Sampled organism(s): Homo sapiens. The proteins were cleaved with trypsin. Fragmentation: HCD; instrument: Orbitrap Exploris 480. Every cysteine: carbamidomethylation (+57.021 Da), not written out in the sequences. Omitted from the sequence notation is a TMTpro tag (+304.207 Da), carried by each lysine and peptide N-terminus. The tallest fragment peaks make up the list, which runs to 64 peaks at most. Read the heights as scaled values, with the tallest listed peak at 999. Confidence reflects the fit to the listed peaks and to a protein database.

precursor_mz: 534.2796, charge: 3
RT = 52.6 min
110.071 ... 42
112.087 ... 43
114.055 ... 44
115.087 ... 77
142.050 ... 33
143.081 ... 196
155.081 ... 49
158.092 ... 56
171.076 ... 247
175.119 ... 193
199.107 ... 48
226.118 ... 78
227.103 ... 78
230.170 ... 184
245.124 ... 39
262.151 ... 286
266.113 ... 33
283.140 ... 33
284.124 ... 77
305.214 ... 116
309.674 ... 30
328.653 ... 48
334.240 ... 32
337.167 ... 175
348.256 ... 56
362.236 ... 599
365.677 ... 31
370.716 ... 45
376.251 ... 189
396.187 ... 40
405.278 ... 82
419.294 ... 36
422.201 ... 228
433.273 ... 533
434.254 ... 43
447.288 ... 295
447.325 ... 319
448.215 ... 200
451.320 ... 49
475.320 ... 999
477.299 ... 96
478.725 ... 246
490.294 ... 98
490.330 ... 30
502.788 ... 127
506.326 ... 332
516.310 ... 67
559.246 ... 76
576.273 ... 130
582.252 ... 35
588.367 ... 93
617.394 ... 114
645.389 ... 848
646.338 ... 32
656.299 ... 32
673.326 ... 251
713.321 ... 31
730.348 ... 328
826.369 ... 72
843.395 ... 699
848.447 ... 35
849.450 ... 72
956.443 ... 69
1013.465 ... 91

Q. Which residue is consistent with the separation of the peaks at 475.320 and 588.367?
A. The interval measures 113.047 and matches proline (P) with oxidation, residue mass 113.048.

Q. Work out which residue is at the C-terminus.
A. The residue is arginine (R).

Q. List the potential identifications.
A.
#1 GLP[Oxidation]GP[Oxidation]P[Oxidation]GPQGESR - 0.90

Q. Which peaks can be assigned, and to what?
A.
112.09: imm. R-NH3
143.08: int P[Oxidation]G-CO
155.08: int GP
158.09: y1-NH3
171.08: int P[Oxidation]G
175.12: y1
199.11: int P[Oxidation]P[Oxidation]-CO
226.12: int PQ
227.10: int P[Oxidation]P[Oxidation]
245.12: y2-NH3
262.15: y2
283.14: int GPQ
284.12: int P[Oxidation]GP[Oxidation]
305.21: whole tag
328.65: y6-NH3^2
334.24: a1
337.17: y6^2
362.24: b1
365.68: y7^2
396.19: int P[Oxidation]GPQ
422.20: y8^2
447.33: a2
448.22: y4
475.32: b2
478.73: y9^2
559.25: y5-NH3
576.27: y5
582.25: int P[Oxidation]GPQGE
588.37: b3
617.39: a4
645.39: b4
656.30: y6-NH3
673.33: y6
713.32: y7-NH3
730.35: y7
826.37: y8-NH3
843.40: y8
956.44: y9
1013.47: y10